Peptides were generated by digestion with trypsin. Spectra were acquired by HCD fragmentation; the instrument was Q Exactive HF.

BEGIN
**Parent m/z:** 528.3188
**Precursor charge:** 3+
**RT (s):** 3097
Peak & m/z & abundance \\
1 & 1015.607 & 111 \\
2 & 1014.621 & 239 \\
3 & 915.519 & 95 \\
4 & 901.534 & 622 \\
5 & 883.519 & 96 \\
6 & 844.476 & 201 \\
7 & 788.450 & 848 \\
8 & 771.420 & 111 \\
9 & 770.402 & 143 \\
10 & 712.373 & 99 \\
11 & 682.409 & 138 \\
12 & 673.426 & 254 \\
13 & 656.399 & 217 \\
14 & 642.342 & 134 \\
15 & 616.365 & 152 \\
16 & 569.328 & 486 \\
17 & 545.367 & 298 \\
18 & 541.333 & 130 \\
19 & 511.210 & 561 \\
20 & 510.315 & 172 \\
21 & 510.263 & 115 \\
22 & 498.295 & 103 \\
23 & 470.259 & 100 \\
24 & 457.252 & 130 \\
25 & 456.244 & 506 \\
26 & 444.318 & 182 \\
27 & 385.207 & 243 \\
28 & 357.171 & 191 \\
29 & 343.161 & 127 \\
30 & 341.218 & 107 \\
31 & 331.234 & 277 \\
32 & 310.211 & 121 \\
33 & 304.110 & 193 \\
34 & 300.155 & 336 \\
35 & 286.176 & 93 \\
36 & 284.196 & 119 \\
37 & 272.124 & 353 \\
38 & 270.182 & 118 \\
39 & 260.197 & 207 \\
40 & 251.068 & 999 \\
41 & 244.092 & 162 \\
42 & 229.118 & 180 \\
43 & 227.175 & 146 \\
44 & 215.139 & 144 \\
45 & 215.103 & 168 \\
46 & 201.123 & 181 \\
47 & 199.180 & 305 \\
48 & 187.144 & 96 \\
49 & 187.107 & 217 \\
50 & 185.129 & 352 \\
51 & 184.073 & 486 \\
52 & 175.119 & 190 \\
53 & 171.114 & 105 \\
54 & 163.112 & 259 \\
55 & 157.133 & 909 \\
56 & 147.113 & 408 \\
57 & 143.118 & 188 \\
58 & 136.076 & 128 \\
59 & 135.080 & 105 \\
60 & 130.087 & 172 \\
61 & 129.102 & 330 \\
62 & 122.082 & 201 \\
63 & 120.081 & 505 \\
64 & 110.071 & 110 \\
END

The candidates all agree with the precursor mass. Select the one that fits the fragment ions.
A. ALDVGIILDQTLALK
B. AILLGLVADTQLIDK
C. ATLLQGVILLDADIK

A fits best. The matched b and y ions number 14 for A, 3 for B and 3 for C.

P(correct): 99%
Peak identities: y1-H2O (129.102); y1-NH3 (130.087); int. GI-CO (143.118); y1 (147.113); a2 (157.133); int. GI (171.114); b2 (185.129); int. DV-CO (187.107); int. TL-CO (187.144); int. II-CO (199.180); int. LD-CO (201.123); int. DV (215.103); int. TL (215.139); int. II (227.175); int. LD (229.118); int. DQ (244.092); y2 (260.197); int. VGI (270.182); int. DVG (272.124); int. GII (284.196); int. TLA (286.176); b3 (300.155); y3 (331.234); int. LDVG (385.207); y4 (444.318); b5 (456.244); int. ILDQ (470.259); a6 (541.333); y5 (545.367); b6 (569.328); y6-NH3 (656.399); y6 (673.426); b7 (682.409); y7-NH3 (771.420); y7 (788.450); y8-H2O (883.519); y8 (901.534); y9 (1014.621)